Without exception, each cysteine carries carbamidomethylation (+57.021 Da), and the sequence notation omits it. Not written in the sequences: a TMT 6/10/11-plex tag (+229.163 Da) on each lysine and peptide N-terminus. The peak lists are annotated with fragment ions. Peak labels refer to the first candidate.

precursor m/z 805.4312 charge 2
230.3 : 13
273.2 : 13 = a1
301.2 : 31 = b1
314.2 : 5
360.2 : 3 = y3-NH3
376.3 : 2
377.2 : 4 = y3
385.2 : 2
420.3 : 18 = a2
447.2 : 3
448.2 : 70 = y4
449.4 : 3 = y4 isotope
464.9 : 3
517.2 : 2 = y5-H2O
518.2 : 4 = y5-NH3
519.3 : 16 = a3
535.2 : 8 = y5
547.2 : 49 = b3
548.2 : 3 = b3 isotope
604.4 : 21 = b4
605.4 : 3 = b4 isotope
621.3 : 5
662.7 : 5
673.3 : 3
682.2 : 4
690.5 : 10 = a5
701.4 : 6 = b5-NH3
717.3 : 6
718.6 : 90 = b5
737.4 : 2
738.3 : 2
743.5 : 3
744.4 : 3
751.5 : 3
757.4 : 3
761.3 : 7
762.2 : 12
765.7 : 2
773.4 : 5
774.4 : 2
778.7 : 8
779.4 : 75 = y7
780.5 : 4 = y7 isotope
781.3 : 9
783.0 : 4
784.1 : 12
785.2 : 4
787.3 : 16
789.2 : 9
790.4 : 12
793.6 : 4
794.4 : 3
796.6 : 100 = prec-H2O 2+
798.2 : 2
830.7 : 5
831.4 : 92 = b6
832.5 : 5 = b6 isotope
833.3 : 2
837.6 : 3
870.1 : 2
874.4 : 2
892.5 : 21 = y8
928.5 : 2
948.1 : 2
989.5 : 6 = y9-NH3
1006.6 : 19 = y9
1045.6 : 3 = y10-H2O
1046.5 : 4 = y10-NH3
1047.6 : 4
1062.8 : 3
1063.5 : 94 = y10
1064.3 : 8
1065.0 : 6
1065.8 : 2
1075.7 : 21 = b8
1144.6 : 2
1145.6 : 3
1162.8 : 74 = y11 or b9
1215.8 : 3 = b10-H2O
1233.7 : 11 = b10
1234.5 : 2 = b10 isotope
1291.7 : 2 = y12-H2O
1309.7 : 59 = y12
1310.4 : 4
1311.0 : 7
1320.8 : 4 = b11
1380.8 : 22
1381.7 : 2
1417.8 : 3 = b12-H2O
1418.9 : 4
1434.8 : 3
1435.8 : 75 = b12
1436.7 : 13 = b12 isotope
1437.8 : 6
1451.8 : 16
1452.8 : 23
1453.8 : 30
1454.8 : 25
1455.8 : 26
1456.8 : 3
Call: AFVGNLPFSASDR
Confidence: 99%
Not ruled out: -
PTMs: only the fixed ones
Mass error: +1.0 ppm
Share of listed intensity explained: 72%
Bonds covered: 10 of 12
Organism: Paratrimastix pyriformis
Observed mass: 1608.848 Da
Order taken from the database: F2-V3, P7-F8

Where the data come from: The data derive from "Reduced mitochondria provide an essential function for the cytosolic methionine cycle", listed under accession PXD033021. This sample is of Paratrimastix pyriformis origin. Enzymatic digestion was performed using trypsin. Instrument: Orbitrap Fusion, CID. Fragment m/z values are accurate only to about 0.5.